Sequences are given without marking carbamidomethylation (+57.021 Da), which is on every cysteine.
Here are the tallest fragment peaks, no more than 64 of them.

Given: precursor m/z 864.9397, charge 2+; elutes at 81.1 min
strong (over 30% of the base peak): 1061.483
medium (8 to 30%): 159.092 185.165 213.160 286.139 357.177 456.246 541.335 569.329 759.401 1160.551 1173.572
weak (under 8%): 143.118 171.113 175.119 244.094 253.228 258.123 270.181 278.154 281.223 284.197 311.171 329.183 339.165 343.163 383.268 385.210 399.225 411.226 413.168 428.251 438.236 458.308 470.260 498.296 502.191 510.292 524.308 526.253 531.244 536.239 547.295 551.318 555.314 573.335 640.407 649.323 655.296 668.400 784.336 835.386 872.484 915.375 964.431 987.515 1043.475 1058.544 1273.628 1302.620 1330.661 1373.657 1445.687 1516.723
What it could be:
* LVADGLVPEGEIEEMK [99%]
Modifications: none
Elemental formula: C75H125N17O27S
Calculated mass: 1727.8652 Da
Matched intensity: 69%
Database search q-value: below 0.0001
Taxon: Paracoccus denitrificans
Measured neutral mass: 1727.865 Da
Stretches of unproven order: L1-V2, G10-E11, M15-K16
Peaks accounted for: a2 = 185.17 | b2 = 213.16 | internal-ADG = 244.09 | internal-GLV = 270.18 | y2 = 278.15 | b3 = 284.20 | internal-VAD = 286.14 | internal-VADG = 343.16 | internal-ADGL = 357.18 | internal-DGLV = 385.21 | b4 = 399.23 | internal-PEGE = 413.17 | a5 = 428.25 | b5-H2O = 438.24 | b5 = 456.25 | internal-PEGEI = 526.25 | y9^2+ = 531.24 | y4 = 536.24 | a6 = 541.34 | b6-H2O = 551.32 | b6 = 569.33 | a7 = 640.41 | y5 = 649.32 | internal-PEGEIE = 655.30 | b7 = 668.40 | y7 = 835.39 | y8 = 964.43 | y9-H2O = 1043.48 | y9 = 1061.48 | y10 = 1160.55 | y11 = 1273.63 | y12 = 1330.66 | y13 = 1445.69 | y14 = 1516.72
Likely interfering peptide: AVWAEDADIADDAVIR, charge 2, m/z 865.42; its peaks: b2 = 171.11 | y1 = 175.12 | y4 = 458.31 | y5 = 573.34 | y7 = 759.40 | y8 = 872.48 | y9 = 987.52 | y10 = 1058.54 | y11 = 1173.57 | y12 = 1302.62 | y13 = 1373.66

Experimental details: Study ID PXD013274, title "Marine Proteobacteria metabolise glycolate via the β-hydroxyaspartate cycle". Sample species: Paracoccus denitrificans PD1222. Experimental condition: strain: PD1222; material: cells; time: mid-exponential phase; extract: SDS lysate, tryptic peptides (SP3). Protease used: trypsin. Spectra were acquired on Q Exactive.